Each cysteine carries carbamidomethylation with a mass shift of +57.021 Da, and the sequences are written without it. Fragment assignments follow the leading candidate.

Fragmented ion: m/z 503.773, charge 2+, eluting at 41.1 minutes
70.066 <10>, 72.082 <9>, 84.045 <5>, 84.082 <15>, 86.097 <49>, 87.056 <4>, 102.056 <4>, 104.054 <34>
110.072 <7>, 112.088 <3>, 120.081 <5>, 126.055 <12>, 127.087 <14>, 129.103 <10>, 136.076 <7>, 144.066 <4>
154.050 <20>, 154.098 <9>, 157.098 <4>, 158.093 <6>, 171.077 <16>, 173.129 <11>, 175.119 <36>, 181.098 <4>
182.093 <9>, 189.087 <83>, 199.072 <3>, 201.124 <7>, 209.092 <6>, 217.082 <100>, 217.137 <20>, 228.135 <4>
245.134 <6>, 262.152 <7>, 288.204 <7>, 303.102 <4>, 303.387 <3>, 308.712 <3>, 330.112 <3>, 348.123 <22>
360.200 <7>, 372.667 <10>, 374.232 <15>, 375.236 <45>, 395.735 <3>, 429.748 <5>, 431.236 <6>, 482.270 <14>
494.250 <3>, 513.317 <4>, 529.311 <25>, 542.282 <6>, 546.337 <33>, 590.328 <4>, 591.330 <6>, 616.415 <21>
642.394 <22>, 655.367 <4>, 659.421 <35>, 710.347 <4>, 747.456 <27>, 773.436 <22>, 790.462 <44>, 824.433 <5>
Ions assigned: 175.12 = y1, 288.20 = y2, 375.24 = y3, 546.34 = y4, 659.42 = y5, 790.46 = y6, 395.74 = y6²⁺, 217.08 = b2, 348.12 = b3, 158.09 = y1-NH3, 529.31 = y4-NH3, 642.39 = y5-NH3, 773.44 = y6-NH3, 199.07 = b2-H2O, 330.11 = b3-H2O, 189.09 = a2, 173.13 = internal-SI-CO, 201.12 = internal-SI, 217.14 = internal-ML-CO, 245.13 = internal-ML, 84.05 = immonium E-H2O, 86.10 = immonium L/I, 102.06 = immonium E, 104.05 = immonium M, 112.09 = immonium R-NH3
Best candidate: SEMLK(+43.01)SIR (strong, 90%)
Chemical formula: C41H75N13O14S
Calculated mass: 1005.5277 Da
Matched intensity: 66%
Bond coverage: 6 of 7
From protein: Aspartate--tRNA(Asp/Asn) ligase (aspS, Q6LWU0)
Protein positions: 147-154
Organism: Methanococcus maripaludis

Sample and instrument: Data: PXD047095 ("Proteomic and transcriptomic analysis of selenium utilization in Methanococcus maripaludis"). Sample origin: Methanococcus maripaludis. Experimental condition: strain: JJ (DSM 2067); genome: CP026606; material: cells; medium: McSe medium. For digestion, trypsin was used. The mass spectrometer used was Q Exactive, with HCD as the fragmentation method.